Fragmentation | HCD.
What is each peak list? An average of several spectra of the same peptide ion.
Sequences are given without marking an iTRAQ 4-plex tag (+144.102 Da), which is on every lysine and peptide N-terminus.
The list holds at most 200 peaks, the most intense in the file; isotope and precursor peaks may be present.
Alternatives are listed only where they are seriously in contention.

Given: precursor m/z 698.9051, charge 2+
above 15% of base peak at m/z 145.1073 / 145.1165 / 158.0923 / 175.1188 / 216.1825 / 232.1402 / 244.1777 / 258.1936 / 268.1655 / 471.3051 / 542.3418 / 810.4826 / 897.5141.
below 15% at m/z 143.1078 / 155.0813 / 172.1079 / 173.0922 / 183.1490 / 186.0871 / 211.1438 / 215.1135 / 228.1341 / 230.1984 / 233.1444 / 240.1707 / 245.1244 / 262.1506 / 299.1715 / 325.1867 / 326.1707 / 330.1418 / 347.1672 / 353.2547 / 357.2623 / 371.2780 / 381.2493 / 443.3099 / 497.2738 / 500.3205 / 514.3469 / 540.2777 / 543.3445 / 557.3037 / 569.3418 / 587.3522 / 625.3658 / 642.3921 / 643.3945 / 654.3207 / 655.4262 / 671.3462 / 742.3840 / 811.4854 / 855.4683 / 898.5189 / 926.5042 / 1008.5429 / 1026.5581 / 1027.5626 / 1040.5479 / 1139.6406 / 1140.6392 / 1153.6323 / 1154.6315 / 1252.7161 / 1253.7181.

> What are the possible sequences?
VINALANPIDGR (99%)

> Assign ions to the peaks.
whole tag (145.11), y1-NH3 (158.09), y1 (175.12), int. PI-CO (183.15), int. NA (186.09), int. PI (211.14), y2-NH3 (215.11), a1 (216.18), int. IN (228.13), y2 (232.14), y2 iso1 (233.14), b1 (244.18), int. INA (299.17), int. NPI (325.19), int. PID (326.17), y3-NH3 (330.14), y3 (347.17), b2 (357.26), a3 (443.31), b3 (471.31), a4 (514.35), y5-NH3 (540.28), b4 (542.34), b4 iso1 (543.34), y5 (557.30), y6-NH3 (654.32), b5 (655.43), y6 (671.35), y7 (742.38), y8 (855.47), y9 (926.50), y10 (1040.55), y11 (1153.63), y11 iso1 (1154.63)

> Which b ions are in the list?
b1, b2, b3, b4 and b5.

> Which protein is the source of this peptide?
ATP synthase subunit alpha, chloroplastic (atpA, P56757), residues 108 to 119.

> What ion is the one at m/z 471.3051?
The annotation at m/z 471.3051 is b3, which stands for the first 3 residues (VIN), charge 1+.

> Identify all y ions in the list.
y1, y2, y3, y5, y6, y7, y8, y9, y10 and y11.